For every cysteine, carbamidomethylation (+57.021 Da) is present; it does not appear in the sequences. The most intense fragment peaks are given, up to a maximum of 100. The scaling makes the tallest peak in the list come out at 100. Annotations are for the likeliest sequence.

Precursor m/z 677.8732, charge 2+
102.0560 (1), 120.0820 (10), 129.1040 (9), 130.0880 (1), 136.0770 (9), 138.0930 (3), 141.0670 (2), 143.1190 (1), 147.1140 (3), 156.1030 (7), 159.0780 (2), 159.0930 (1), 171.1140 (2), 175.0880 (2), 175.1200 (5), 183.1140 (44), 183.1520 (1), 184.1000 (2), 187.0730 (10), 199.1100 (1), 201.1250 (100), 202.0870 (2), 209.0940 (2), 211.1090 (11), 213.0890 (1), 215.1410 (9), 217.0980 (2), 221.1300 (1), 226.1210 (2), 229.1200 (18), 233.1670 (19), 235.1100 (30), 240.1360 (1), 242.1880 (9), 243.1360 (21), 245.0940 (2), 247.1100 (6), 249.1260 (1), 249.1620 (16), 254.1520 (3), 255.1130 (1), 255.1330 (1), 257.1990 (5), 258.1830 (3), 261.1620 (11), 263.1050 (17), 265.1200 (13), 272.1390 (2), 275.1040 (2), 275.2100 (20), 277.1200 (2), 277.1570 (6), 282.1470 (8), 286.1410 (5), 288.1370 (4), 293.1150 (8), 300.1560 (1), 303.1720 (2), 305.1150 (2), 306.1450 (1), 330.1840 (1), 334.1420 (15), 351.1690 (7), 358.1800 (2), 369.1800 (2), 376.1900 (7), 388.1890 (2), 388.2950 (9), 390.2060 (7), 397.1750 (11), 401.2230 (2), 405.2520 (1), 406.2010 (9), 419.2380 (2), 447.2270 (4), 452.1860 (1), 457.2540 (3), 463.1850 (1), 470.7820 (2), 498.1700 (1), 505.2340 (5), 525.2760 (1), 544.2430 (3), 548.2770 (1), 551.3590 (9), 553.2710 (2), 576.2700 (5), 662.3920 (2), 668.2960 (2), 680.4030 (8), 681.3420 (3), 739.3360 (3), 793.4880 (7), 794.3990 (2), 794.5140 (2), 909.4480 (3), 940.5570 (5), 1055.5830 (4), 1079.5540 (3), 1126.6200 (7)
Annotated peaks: [(147.1140, "y1 +K"), (275.2100, "y2 +K"), (388.2950, "y3 +L"), (551.3590, "y4 +Y"), (680.4030, "y5 +E"), (793.4880, "y6 +L"), (940.5570, "y7 +F"), (470.7820, "y7(2+)"), (1055.5830, "y8 +D"), (1126.6200, "y9 +A"), (229.1200, "b2 +EV"), (300.1560, "b3 +A"), (129.1040, "y1-H2O"), (130.0880, "y1-NH3"), (257.1990, "y2-H2O"), (258.1830, "y2-NH3"), (662.3920, "y5-H2O"), (211.1090, "b2-H2O"), (282.1470, "b3-H2O"), (397.1750, "b4-H2O"), (544.2430, "b5-H2O"), (102.0560, "a1"), (201.1250, "a2"), (286.1410, "internal VAD"), (334.1420, "internal ADF"), (376.1900, "internal DFL"), (388.1890, "internal LEY-H2O"), (390.2060, "internal FLE"), (405.2520, "internal YLK"), (406.2010, "internal LEY"), (447.2270, "internal ADFL"), (505.2340, "internal DFLE"), (553.2710, "internal FLEY"), (120.0820, "imm(F)"), (136.0770, "imm(Y)")]
Best hit: EVADFLEYLKK
Estimated probability: 0.99
Modified residues: none
Chemical formula: C64H99N13O19
Calculated mass: 1353.7180 Da
Protein's organism: Mytilus galloprovincialis
Residues whose order the peaks leave open: E1-V2

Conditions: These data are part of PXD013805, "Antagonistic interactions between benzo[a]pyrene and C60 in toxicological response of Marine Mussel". The origin of the sample is Mytilus galloprovincialis. Sample details: material: digestive gland. Peptides were generated by digestion with trypsin. Analysis was carried out on LTQ Orbitrap Velos.